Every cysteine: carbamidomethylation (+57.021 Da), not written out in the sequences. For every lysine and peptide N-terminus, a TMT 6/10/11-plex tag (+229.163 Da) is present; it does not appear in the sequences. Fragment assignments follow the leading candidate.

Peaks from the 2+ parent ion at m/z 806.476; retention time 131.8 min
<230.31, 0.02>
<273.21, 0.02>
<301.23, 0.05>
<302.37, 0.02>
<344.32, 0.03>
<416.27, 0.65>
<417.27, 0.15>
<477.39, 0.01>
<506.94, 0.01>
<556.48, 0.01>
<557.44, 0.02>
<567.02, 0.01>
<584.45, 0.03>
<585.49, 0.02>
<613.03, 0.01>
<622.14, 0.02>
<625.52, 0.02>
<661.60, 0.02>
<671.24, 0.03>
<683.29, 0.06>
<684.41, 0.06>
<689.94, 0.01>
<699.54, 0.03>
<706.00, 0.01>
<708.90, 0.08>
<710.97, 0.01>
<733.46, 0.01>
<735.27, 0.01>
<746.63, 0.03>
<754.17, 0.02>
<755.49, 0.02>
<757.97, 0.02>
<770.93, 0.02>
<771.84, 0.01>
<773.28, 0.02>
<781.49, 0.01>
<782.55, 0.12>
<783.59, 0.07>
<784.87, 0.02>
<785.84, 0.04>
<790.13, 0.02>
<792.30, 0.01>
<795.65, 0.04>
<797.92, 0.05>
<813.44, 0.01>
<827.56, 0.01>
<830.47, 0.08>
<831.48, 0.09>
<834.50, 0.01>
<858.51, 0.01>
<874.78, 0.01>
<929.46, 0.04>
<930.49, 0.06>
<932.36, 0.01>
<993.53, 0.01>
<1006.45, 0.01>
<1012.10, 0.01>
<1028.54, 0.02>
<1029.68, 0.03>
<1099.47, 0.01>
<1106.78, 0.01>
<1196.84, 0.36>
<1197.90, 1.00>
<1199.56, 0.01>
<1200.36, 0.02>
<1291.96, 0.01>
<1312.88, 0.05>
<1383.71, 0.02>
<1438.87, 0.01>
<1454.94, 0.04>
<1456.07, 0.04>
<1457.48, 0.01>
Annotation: y7 (830.47) | y8 +V (929.46) | y11 +PAV (1196.84) | b1 +A (301.23) | b2 +D (416.27) | b4 +PA (584.45) | b5 +V (683.29) | b6 +V (782.55) | a1 (273.21) | b2 isotope (417.27) | b6 isotope (783.59)
Ranked matches:
1. ADPAVVPLLGQFR | 99%
Modifications: only the fixed ones
Intensity explained: 41%
Bonds covered: 5 of 12
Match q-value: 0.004
Organism: Paratrimastix pyriformis
Measured neutral mass: 1610.937 Da
Residues whose order the peaks leave open: P3-A4, P7-R13

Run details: The sample was sourced from Paratrimastix pyriformis. Recorded for this sample: material: cells; tmt channels: differential centrifugation subcellular fractions (LOPIT). Proteins were cut into peptides with trypsin. Instrument: Orbitrap Fusion; fragmentation: CID. Fragment m/z values are accurate only to about 0.5.